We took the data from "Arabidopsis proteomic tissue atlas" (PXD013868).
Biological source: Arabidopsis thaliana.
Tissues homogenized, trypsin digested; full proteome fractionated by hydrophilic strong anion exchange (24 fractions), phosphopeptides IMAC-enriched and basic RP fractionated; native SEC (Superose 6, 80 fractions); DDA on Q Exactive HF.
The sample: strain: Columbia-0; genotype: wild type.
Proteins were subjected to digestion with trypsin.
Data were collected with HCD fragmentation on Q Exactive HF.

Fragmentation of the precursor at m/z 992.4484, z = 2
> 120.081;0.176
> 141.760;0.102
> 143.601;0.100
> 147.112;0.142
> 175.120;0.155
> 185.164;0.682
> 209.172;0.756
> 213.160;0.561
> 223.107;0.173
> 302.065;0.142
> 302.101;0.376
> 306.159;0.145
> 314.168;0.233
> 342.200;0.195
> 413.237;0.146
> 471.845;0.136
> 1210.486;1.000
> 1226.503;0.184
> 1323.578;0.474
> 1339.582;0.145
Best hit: VLEATM(ox)IC(cam)IDNSEWMR - 0.90
Elemental formula: C83H134N22O28S3 | Monoisotopic mass: 1982.8900 Da | Matched intensity: 60% | Order not shown by the fragments: V1-L2, T5-M6, C8-W14
Ions assigned: 175.12 [y1], 185.16 [a2], 213.16 [b2], 306.16 [y2], 314.17 [int LEA], 342.20 [b3], 413.24 [b4], 1210.49 [y9], 1323.58 [y10]